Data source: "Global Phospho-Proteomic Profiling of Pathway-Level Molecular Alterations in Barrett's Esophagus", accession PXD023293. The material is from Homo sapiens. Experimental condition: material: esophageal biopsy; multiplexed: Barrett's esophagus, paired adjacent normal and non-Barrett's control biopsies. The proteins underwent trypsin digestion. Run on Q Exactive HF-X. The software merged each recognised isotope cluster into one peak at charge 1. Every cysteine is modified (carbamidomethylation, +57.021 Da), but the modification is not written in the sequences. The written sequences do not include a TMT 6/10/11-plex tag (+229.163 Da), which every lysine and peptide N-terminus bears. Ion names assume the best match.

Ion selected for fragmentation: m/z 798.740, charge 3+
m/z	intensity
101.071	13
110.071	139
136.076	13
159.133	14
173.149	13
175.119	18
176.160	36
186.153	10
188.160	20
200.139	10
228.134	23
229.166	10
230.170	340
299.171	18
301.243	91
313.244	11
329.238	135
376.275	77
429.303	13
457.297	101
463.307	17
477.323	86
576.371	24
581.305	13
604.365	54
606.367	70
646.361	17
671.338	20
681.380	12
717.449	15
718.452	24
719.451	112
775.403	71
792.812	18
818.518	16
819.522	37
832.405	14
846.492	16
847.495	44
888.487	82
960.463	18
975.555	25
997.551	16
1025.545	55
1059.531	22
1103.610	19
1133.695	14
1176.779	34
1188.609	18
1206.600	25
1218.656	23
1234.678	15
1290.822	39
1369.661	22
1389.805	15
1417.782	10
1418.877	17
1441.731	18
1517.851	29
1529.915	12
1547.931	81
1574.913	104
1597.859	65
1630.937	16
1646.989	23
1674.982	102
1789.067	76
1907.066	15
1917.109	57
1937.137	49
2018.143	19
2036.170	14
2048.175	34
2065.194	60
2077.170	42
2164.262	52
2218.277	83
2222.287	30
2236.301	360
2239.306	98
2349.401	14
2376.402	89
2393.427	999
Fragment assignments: y1 +R = 175.119 | y5 = 581.305 | y7 +NH = 832.405 | y8 +Q = 960.463 | y9 +V = 1059.531 | y10 +F = 1206.600 | y11 +Y = 1369.661 | b1 +V = 329.238 | b4 +TSE = 646.361 | b5 +E = 775.403 | b6 +L = 888.487 | b7 +H = 1025.545 | b8 +Y = 1188.609 | a1 = 301.243 | a7 = 997.551 | immonium Q = 101.071 | immonium H = 110.071 | immonium Y = 136.076 | intact tag = 230.170
Putative peptide: VTSEELHYFVQNHFTSAR - very high
Mods: only the fixed ones; Molecular formula: C105[13C]4H161N28[15N]O32; Calculated monoisotopic mass: 2393.1967 Da; Share of listed intensity explained: 23%; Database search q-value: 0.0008; Protein match: Cytochrome b-c1 complex subunit 2, mitochondrial (UQCRC2, P22695); Measured neutral mass: 2393.198 Da; Residues the ladder does not order: T2-E4, N12-H13, F14-A17